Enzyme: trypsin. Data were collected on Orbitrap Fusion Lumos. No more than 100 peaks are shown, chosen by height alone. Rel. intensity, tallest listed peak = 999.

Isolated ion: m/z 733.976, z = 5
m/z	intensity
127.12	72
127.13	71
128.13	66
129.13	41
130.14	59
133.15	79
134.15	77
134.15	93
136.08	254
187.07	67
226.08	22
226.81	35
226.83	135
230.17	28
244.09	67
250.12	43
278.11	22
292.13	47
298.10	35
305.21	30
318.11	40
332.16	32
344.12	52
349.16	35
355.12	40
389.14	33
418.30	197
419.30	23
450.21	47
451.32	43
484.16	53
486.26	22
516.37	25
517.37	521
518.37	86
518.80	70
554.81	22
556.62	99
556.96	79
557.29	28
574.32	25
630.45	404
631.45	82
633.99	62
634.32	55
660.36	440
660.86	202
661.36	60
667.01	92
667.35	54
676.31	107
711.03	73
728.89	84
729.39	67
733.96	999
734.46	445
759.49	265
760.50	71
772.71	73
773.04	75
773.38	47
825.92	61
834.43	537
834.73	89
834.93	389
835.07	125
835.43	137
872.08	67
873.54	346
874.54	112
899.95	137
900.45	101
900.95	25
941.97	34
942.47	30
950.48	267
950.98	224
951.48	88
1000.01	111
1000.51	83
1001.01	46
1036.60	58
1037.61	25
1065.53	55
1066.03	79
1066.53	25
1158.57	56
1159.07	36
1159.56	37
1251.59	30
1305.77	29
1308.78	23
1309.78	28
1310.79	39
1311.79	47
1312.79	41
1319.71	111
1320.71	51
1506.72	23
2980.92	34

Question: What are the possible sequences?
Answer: (tmtpro)-LVIENYQGEGEMVTMPNHPNK(tmtpro)PEMGSR
Confidence: secure, 99%

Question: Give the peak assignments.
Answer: reporter 127.12; reporter 127.13; reporter 128.13; reporter 129.13; reporter 130.14; reporter 133.15; reporter 134.15; reporter 134.15; imm. Y 136.08; internal-GE 187.07; internal-EN-H2O 226.08; internal-EN 244.09; internal-NY-CO 250.12; internal-NY 278.11; internal-YQ 292.13; tag ion 305.21; internal-GEM 318.11; internal-MVT 332.16; internal-PNH 349.16; b1 418.30; b1 isotope 419.30; y4 450.21; y10+++ 486.26; b2 517.37; b2 isotope 518.37; y7++ 554.81; y12+++ 556.62; y12+++ isotope 556.96; y12+++ 2nd isotope 557.29; b3 630.45; b3 isotope 631.45; y14+++ 633.99; y14+++ isotope 634.32; y9++ 660.36; y9++ isotope 660.86; y9++ 2nd isotope 661.36; y15+++ 667.01; y15+++ isotope 667.35; y6 676.31; y10++ 728.89; y10++ isotope 729.39; b4 759.49; b4 isotope 760.50; y18+++ 772.71; y18+++ isotope 773.04; y18+++ 2nd isotope 773.38; y12-NH3++ 825.92; y12++ 834.43; y20+++ 834.73; y12++ isotope 834.93; y20+++ isotope 835.07; b5 873.54; b5 isotope 874.54; y13++ 899.95; y13++ isotope 900.45; y13++ 2nd isotope 900.95; y14-NH3++ 941.97; y14-NH3++ isotope 942.47; y14++ 950.48; y14++ isotope 950.98; y14++ 2nd isotope 951.48; y15++ 1000.01; y15++ isotope 1000.51; y15++ 2nd isotope 1001.01; b6 1036.60; b6 isotope 1037.61; y16++ 1065.53; y16++ isotope 1066.03; y16++ 2nd isotope 1066.53; y18++ 1158.57; y18++ isotope 1159.07; y18++ 2nd isotope 1159.56; y20++ 1251.59; y9 1319.71; y9 isotope 1320.71

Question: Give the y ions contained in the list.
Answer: y4, y6, y7, y9, y10, y12, y13, y14, y15, y16, y18 and y20.

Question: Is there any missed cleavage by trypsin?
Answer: No.